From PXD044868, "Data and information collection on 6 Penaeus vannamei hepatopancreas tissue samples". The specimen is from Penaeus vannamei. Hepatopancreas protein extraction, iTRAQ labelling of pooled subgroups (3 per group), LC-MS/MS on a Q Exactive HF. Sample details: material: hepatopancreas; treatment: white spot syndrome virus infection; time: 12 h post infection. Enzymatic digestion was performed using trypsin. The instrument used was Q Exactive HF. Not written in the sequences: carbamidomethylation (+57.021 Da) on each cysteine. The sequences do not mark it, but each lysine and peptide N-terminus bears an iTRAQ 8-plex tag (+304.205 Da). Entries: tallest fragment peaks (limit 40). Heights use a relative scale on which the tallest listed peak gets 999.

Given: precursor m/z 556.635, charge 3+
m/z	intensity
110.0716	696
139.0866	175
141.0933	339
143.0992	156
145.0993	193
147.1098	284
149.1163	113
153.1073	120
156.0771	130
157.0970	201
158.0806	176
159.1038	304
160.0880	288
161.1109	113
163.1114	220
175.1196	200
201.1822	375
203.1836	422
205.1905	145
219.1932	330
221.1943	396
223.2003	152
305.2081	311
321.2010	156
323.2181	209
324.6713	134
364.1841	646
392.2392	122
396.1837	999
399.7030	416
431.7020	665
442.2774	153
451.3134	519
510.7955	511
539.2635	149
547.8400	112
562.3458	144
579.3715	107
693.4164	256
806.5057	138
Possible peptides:
* SM(ox)HDALNQK [95%]
Modifications: oxidation on M2
Calculated mass: 1666.8922 Da
Intensity explained: 35%
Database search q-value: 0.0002
Taxon: Penaeus vannamei
Precursor neutral mass: 1666.883 Da
Order not fixed by the main ion series: M2-D4
Annotation: {"H immonium": 110.0716, "whole tag": 305.2081, "b1": 392.2392, "b4^2": 396.1837, "b5^2": 431.7020, "y1": 451.3134, "y2-17": 562.3458, "y2": 579.3715, "y3": 693.4164, "y4": 806.5057}